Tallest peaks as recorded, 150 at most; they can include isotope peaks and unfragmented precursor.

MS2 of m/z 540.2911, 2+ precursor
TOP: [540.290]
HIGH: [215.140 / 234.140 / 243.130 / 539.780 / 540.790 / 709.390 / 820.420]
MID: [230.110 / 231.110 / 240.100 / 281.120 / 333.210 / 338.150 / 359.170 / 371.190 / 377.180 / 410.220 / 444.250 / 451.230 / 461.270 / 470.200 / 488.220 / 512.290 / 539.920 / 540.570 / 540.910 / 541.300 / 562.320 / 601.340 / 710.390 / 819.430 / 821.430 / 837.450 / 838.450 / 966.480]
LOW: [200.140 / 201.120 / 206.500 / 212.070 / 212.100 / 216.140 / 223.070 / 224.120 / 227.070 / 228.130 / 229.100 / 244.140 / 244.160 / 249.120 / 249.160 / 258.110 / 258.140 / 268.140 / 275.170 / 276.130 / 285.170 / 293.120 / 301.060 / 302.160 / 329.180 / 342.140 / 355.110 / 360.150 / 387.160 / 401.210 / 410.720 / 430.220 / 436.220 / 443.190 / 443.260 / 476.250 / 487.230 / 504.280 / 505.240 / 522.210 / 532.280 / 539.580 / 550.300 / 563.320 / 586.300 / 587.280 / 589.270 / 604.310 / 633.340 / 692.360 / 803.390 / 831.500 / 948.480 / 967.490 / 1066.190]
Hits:
1) LEQFTQVSK, 0.99
Modifications: none
Formula: C48H78N12O16
Calculated mass: 1078.5659 Da
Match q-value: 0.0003
Organism: Rattus norvegicus
Measured neutral mass: 1078.568 Da
Order not fixed by the main ion series: S8-K9
Annotated peaks: 234.14 = y2 +SK, 333.21 = y3 +V, 461.27 = y4 +Q, 562.32 = y5 +T, 709.39 = y6 +F, 837.45 = y7 +Q, 966.48 = y8 +E, 243.13 = b2 +LE, 371.19 = b3 +Q, 443.26 = y4-H2O, 444.25 = y4-NH3, 692.36 = y6-NH3, 819.43 = y7-H2O, 820.42 = y7-NH3, 410.22 = y7-H2O^2, 948.48 = y8-H2O, 215.14 = a2, 540.29 = parent^2, 212.10 = int(TQ-H2O), 230.11 = int(TQ), 231.11 = int(FT-H2O), 249.12 = int(FT), 329.18 = int(TQV), 359.17 = int(QFT-H2O), 377.18 = int(QFT), 476.25 = int(FTQV), 505.24 = int(QFTQ), 410.72 = y7-H2O^2 isotope, 540.79 = parent^2 isotope, 563.32 = y5 isotope, 710.39 = y6 isotope, 821.43 = y7-NH3 isotope, 838.45 = y7 isotope, 967.49 = y8 isotope

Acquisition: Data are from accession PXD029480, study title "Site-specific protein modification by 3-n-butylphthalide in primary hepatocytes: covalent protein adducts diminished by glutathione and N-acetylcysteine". The sample is from Rattus norvegicus. Proteolysis: trypsin. Note that the instrument was Q Exactive HF-X.